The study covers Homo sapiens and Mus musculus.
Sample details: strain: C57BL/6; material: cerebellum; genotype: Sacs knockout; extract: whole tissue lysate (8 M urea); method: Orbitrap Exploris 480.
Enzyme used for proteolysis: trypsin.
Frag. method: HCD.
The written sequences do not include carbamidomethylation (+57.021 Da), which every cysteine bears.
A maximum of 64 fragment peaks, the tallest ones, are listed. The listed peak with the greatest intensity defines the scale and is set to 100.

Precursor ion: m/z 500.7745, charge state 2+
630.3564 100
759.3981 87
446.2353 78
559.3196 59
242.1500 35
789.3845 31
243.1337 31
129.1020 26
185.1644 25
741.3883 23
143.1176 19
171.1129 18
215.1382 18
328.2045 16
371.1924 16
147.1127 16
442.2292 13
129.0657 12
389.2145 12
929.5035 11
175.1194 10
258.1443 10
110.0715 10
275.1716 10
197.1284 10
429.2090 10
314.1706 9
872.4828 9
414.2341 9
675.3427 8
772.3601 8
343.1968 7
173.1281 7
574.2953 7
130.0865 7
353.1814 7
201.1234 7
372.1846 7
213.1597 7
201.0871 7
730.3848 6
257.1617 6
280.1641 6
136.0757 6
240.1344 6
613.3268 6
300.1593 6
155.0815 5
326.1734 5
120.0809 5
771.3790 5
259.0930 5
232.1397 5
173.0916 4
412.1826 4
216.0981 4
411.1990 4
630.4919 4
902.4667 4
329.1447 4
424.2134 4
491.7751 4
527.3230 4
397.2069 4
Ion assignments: 147.1127 (y1), 275.1716 (y2), 389.2145 (y3), 446.2353 (y4), 559.3196 (y5), 280.1641 (y5^2+), 630.3564 (y6), 759.3981 (y7), 872.4828 (y8), 929.5035 (y9), 129.0657 (b2), 242.1500 (b3), 371.1924 (b4), 442.2292 (b5), 129.1020 (y1-H2O), 130.0865 (y1-NH3), 257.1617 (y2-H2O), 258.1443 (y2-NH3), 372.1846 (y3-NH3), 429.2090 (y4-NH3), 613.3268 (y6-NH3), 741.3883 (y7-H2O), 353.1814 (b4-H2O), 343.1968 (a4), 414.2341 (a5), 143.1176 (int GL-CO), 171.1129 (int GL), 173.0916 (int EA-CO), 201.0871 (int EA), 215.1382 (int LE-CO), 243.1337 (int LE), 314.1706 (int LEA)
Best hit: AGLEAIGNQK
Assignment confidence: 99%
Lower-ranked matches: none in contention
Mass error: -0.5 ppm; Explained intensity: 74%; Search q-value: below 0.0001; Protein: SPARC-like protein 1 (Sparcl1, P70663); Organism: Mus musculus; Neutral mass: 999.534 Da; Order not shown by the fragments: none